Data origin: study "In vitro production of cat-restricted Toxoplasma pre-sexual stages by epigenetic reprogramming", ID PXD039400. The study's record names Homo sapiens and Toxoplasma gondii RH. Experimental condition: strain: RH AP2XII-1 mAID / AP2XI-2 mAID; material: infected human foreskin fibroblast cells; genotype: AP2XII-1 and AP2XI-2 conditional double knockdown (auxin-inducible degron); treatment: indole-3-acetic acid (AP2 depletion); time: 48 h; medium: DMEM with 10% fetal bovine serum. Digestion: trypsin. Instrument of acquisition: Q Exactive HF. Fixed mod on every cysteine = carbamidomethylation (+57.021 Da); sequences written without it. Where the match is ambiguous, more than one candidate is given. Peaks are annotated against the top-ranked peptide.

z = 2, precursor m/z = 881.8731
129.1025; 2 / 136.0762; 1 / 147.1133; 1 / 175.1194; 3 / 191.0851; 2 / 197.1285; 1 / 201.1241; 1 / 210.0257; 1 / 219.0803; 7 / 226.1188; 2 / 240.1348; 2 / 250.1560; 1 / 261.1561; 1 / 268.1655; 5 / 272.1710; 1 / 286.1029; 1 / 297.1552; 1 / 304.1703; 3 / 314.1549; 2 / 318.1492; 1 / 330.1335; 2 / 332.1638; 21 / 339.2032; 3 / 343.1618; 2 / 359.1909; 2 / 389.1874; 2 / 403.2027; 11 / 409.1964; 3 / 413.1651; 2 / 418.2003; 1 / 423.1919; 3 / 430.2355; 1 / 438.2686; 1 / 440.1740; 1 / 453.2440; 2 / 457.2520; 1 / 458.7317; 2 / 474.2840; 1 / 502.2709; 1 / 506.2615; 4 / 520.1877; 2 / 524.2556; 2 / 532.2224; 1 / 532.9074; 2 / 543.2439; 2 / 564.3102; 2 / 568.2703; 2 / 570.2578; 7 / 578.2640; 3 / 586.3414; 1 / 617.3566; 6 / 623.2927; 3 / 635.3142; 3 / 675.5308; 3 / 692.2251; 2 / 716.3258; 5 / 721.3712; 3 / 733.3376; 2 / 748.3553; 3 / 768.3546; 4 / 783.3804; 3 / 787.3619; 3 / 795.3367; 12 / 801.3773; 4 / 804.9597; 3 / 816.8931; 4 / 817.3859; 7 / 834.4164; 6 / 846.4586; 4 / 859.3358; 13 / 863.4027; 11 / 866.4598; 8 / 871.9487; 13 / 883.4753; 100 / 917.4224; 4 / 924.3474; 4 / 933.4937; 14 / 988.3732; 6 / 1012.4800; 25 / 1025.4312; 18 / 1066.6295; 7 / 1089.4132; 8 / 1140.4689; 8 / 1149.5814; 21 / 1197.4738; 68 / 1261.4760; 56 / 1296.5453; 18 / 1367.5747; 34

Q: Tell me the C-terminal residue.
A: K, that is, lysine.

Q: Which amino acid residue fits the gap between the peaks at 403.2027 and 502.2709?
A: The interval measures 99.0682 and matches valine (V), residue mass 99.0684.

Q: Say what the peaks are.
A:
147.1133	y(1)
423.1919	y(3)
570.2578	y(4)
859.3358	y(6)
988.3732	y(7)
1261.4760	y(10)
219.0803	b(2)
332.1638	b(3)
403.2027	b(4)
502.2709	b(5)
129.1025	y(1)-H2O
359.1909	y(3)-CH4SO
506.2615	y(4)-CH4SO
795.3367	y(6)-CH4SO
1025.4312	y(8)-CH4SO
1197.4738	y(10)-CH4SO
1296.5453	y(11)-CH4SO
1367.5747	y(12)-CH4SO
268.1655	b(3)-CH4SO
314.1549	b(3)-H2O
339.2032	b(4)-CH4SO
438.2686	b(5)-CH4SO
191.0851	a(2)
304.1703	a(3)
343.1618	internal-AVGD

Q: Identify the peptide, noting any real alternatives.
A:
- M(+15.99)ALAVGDTECEFM(+15.99)EK - 99%

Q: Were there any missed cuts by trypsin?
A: No site was missed.

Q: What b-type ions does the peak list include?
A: b2, b3, b4 and b5.

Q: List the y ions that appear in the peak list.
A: y1, y3, y4, y6, y7 and y10.

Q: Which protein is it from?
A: FAD Malate-dehydrogenase (MDH-FAD) (BN1205_082260, B9QDS4, Toxoplasma gondii), residues 198 to 212.